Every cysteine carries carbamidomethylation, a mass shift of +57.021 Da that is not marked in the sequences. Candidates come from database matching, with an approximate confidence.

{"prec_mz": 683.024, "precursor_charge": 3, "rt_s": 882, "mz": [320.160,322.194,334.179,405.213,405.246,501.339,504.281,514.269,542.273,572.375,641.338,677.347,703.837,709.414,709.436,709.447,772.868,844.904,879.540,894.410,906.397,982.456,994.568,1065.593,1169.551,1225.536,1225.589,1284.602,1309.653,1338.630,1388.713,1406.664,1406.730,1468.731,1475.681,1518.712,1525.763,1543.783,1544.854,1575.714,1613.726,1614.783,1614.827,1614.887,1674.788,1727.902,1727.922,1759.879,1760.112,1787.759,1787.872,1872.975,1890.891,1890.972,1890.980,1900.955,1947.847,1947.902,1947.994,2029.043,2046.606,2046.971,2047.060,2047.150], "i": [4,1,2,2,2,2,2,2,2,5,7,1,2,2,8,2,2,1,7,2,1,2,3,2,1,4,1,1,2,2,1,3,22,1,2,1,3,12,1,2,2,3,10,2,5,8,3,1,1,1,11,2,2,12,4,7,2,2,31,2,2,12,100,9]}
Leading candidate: VGYIAHPN[+0.9840]EADGLHAQLLK - 0.95
Formula: C92H143N25O28
Intensity explained: 77%
Bond coverage: 16 of 18
Order not fixed by the main ion series: P7-E9
Matched peaks:
* 2047.060 = p
* 1947.994 = y18
* 1406.730 = y13
* 1543.783 = y14
* 1890.972 = y17
* 1787.872 = b17
* 1614.827 = y15
* 1727.902 = y16
* 709.436 = y6
* 1900.955 = b18
* 879.540 = y8
* 641.338 = b6
* 1674.788 = b16
* 572.375 = y5
* 1225.536 = b12
* 320.160 = b3
* 1525.763 = y14-H2O
* 994.568 = y9
* 1872.975 = y17-H2O
* 1065.593 = y10
* 504.281 = b5
* 982.456 = b9
* 1475.681 = b14
* 1338.630 = b13
* 501.339 = y4
* 405.213 = internal-GYIA
* 1388.713 = y13-H2O
* 677.347 = p-NH3^3
* 1759.879 = a17

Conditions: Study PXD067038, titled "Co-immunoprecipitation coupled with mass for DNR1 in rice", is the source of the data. This one is from Oryza sativa. The protease here was trypsin. Setup: autoflex, CID.